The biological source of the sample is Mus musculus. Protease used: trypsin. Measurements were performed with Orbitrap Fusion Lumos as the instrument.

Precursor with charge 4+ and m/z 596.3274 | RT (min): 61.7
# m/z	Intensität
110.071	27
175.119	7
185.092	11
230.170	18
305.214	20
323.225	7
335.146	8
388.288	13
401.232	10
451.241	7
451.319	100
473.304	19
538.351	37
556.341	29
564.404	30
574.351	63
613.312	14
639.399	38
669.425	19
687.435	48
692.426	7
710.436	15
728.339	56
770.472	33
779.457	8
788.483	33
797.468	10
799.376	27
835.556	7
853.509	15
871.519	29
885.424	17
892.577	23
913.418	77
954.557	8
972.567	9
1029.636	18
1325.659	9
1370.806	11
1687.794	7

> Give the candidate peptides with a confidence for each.
IMRPDDANVAGNVHGGTILK(+304.21)
Reliability: 0.99

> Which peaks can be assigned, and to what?
451.319 y1, 913.418 b8, 728.339 b6, 564.404 y2, 556.341 y8-NH3++, 799.376 b7, 110.071 imm H, 892.577 y6, 305.214 tag ion, 1029.636 y7, 885.424 a8, 613.312 b5, 1370.806 y11, 401.232 b3, 1687.794 b17-H2O, 835.556 y5